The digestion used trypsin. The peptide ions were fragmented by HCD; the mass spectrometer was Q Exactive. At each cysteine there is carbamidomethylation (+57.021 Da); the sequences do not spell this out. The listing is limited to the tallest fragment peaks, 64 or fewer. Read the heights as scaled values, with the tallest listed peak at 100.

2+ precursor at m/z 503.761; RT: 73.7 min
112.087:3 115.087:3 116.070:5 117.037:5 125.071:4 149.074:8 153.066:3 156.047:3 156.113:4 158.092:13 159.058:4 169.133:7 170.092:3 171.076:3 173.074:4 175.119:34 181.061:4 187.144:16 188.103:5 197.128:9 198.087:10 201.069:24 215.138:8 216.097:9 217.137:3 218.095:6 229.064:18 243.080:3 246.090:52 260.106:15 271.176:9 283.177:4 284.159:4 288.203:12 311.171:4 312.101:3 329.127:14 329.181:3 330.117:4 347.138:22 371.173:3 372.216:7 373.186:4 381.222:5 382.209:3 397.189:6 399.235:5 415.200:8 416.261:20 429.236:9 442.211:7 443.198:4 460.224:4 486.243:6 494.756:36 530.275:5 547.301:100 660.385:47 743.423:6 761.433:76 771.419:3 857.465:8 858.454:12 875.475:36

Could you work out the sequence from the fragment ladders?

The neutral mass calculated from the precursor m/z 503.761 and charge 2+ is 1005.507 Da.

We read the y series from the C-terminus, starting from water plus a proton (19.018):
y1 175.119: +156.101 = R
y2 288.203: +113.084 = L/I
y3 416.261: +128.058 = Q
y4 547.301: +131.040 = M
y5 660.385: +113.084 = L/I
y6 761.433: +101.048 = T
y7 875.475: +114.042 = N
Subtracting the last y ion from MH+: 131.04 = M

b series | from N-terminus | start H+ (1.007):
b2 246.090: +245.083 = a gap that may be M + N (this step gives no order)
b3 347.138: +101.048 = T
b4 460.224: +113.086 = L/I

The sequence assigned to this spectrum is MNTIMQLR, and its computed mass is 1005.510 Da. Note that the steps do not separate L from I.

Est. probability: 99%
Assignments:
  112.09 imm. R-NH3
  158.09 y1-NH3
  175.12 y1
  187.14 int. TI-CO
  188.10 int. NT-CO
  197.13 int. TI-H2O
  198.09 int. NT-H2O
  215.14 int. TI
  216.10 int. NT
  218.10 a2
  229.06 b2-NH3
  246.09 b2
  260.11 int. MQ
  271.18 y2-NH3
  288.20 y2
  311.17 int. NTI-H2O
  329.13 b3-H2O
  329.18 int. NTI
  347.14 b3
  372.22 y6-H2O^2
  381.22 y6^2
  399.24 y3-NH3
  416.26 y3
  429.24 y7-H2O^2
  442.21 b4-H2O
  443.20 b4-NH3
  460.22 b4
  494.76 prec-H2O^2
  530.28 y4-NH3
  547.30 y4
  660.39 y5
  743.42 y6-H2O
  761.43 y6
  857.47 y7-H2O
  858.45 y7-NH3
  875.48 y7